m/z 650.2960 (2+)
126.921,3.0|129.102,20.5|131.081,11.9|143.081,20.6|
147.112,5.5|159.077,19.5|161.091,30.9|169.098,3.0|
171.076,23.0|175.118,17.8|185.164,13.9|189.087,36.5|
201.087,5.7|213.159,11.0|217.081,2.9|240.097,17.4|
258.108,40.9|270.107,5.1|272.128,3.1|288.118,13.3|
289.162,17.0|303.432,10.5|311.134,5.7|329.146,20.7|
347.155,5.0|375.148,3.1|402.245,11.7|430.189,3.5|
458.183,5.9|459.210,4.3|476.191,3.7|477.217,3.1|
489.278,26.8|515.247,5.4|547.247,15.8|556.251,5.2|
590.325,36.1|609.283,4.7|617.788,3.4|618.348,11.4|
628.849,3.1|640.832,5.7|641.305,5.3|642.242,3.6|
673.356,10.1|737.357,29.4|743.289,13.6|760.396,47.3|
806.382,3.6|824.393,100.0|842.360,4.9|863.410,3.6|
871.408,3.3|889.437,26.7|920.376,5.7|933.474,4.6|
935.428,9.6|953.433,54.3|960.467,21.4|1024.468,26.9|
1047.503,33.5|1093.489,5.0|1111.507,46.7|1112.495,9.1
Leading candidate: STSAESM[+15.9949]TSLNR, probability 0.99
Modifications: oxidation on M7; Elemental formula: C49H86N16O23S; Calculated mass: 1298.5772 Da; Precursor mass error: +0.2 ppm; Explained intensity: 79%; Cleavages seen: 10 of 11; Protein's organism: Stylophora pistillata; Measured neutral mass: 1298.577 Da; Cleavage: one end was not made by the enzyme; Order not fixed by the main ion series: S1-T2
Fragment matches:
mz,ion
824.393,y7
953.433,y8
760.396,y7-64
1111.507,y10
258.108,b3-18
189.087,b2
590.325,y5
1047.503,y10-64
161.091,a2
737.357,y6
1024.468,y9
489.278,y4
889.437,y8-64
171.076,b2-18
960.467,y9-64
329.146,b4-18
159.077,internal SA
175.118,y1
289.162,y2
547.247,y10-18^2+
288.118,internal SAE
131.081,internal SA-28
402.245,y3
673.356,y6-64
935.428,y8-18
458.183,b5-18
201.087,internal AE
556.251,y10^2+
270.107,internal SAE-18
347.155,b4
1093.489,y10-18
476.191,b5
806.382,y7-18
477.217,y8^2+
375.148,internal SAES
217.081,internal ES

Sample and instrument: Digest: trypsin. Fragmentation mode: HCD.